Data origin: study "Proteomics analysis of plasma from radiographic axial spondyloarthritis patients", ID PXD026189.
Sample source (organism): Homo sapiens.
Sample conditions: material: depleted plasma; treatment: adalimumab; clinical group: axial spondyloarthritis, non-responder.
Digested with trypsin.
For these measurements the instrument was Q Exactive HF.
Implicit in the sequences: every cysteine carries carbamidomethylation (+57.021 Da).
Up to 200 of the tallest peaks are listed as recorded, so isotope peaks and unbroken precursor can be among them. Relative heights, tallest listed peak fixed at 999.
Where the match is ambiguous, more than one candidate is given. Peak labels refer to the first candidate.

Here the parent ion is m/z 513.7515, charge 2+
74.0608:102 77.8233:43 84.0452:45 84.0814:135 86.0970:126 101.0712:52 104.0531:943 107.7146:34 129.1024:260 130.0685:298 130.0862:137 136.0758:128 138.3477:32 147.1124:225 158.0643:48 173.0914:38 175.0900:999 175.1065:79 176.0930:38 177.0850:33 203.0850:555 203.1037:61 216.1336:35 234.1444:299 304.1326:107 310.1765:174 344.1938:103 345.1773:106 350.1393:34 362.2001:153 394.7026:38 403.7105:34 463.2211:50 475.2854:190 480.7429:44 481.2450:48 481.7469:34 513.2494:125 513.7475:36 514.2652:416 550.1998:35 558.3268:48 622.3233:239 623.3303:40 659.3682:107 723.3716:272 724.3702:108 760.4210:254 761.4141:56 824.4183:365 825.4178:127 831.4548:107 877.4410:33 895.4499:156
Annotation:
* 147.1124 = y1 +K
* 234.1444 = y2 +S
* 362.2001 = y3 +Q
* 475.2854 = y4 +I
* 622.3233 = y5 +M(+15.99)
* 723.3716 = y6 +T
* 824.4183 = y7 +T
* 895.4499 = y8 +A
* 203.0850 = b2 +MA
* 304.1326 = b3 +T
* 129.1024 = y1-H2O
* 130.0862 = y1-NH3
* 216.1336 = y2-H2O
* 344.1938 = y3-H2O
* 345.1773 = y3-NH3
* 558.3268 = y5-CH4SO
* 659.3682 = y6-CH4SO
* 760.4210 = y7-CH4SO
* 403.7105 = y7-H2O 2+
* 831.4548 = y8-CH4SO
* 877.4410 = y8-H2O
* 175.0900 = a2
* 513.7475 = precursor 2+
* 173.0914 = int AT
* 175.1065 = int TT-CO
* 203.1037 = int TT
* 350.1393 = int TTM(+15.99)
* 463.2211 = int TTM(+15.99)I
* 74.0608 = T immonium
* 84.0452 = Q-NH3 immonium
* 84.0814 = K-NH3 immonium
* 86.0970 = L/I immonium
* 101.0712 = Q immonium
* 104.0531 = M immonium
* 176.0930 = a2 M+1
* 623.3303 = y5 M+1
* 724.3702 = y6 M+1
* 825.4178 = y7 M+1
Leading candidate: MATTM(+15.99)IQSK (prob. 0.99)
Molecular formula: C41H75N11O15S2 | Calculated monoisotopic mass: 1025.4886 Da | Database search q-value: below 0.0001 | Source protein: Inter-alpha-trypsin inhibitor heavy chain H2 (ITIH2, P19823) | Position in protein: 85-93 | Protein's organism: Homo sapiens | Observed mass: 1025.488 Da | Order taken from the database: none